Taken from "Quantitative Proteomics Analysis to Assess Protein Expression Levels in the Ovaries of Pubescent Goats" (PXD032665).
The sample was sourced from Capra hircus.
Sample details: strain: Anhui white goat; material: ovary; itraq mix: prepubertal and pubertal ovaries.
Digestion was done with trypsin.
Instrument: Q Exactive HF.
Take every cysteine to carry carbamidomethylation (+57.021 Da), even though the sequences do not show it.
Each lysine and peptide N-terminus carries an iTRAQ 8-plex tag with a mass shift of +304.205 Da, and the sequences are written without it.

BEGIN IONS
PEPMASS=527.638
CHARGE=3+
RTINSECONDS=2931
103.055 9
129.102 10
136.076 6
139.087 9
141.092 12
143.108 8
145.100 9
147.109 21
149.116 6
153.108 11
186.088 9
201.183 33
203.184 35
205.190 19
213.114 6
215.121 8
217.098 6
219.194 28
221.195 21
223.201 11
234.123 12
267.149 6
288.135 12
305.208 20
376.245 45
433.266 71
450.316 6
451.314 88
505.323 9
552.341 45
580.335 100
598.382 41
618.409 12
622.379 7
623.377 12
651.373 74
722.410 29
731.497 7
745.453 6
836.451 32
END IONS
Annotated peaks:
451.31  y1 +K
598.38  y2 +F
745.45  y3 +F
376.25  b1 +A
433.27  b2 +G
580.34  b3 +F
651.37  b4 +A
722.41  b5 +A
836.45  b6 +N
552.34  a3
623.38  a4
186.09  internal AN
305.21  intact tag
Sequences that fit:
  AGFAANFFK (0.99)
Monoisotopic mass: 1579.8972 Da
Neutral mass: 1579.892 Da